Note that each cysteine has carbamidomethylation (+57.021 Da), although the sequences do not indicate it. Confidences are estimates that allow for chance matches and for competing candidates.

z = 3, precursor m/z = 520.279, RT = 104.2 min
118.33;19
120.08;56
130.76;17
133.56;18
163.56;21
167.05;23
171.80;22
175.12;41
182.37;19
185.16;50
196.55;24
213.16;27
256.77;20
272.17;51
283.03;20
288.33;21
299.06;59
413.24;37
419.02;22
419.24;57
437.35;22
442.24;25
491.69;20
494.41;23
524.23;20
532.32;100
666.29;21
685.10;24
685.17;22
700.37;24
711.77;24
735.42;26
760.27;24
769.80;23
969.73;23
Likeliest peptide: VLEALSNDGQLFPR [0.90]
Chemical formula: C69H111N19O22; Theoretical neutral mass: 1557.8151 Da; Share of listed intensity explained: 42%; Bonds covered: 6 of 13; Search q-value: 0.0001; Protein: Fatty acid synthase (FASN, A0A671VFH0); Location: 1250-1263; Residues whose order the peaks leave open: V1-L2, E3-A4, L5-Q10
What each peak is:
118.33;19 = n/a
120.08;56 = F immonium
130.76;17 = n/a
133.56;18 = n/a
163.56;21 = n/a
167.05;23 = n/a
171.80;22 = n/a
175.12;41 = y1
182.37;19 = n/a
185.16;50 = a2
196.55;24 = n/a
213.16;27 = b2
256.77;20 = n/a
272.17;51 = y2
283.03;20 = n/a
288.33;21 = n/a
299.06;59 = n/a
413.24;37 = b4
419.02;22 = n/a
419.24;57 = y3
437.35;22 = n/a
442.24;25 = n/a
491.69;20 = n/a
494.41;23 = n/a
524.23;20 = n/a
532.32;100 = y4
666.29;21 = n/a
685.10;24 = n/a
685.17;22 = n/a
700.37;24 = y6-NH3
711.77;24 = n/a
735.42;26 = n/a
760.27;24 = n/a
769.80;23 = n/a
969.73;23 = n/a

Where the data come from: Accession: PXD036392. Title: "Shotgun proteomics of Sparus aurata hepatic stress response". Sampled organism(s): Sparus aurata. Sample conditions: material: liver; trial: overcrowding; time: 54 days. Enzyme: trypsin. Spectra from Q Exactive.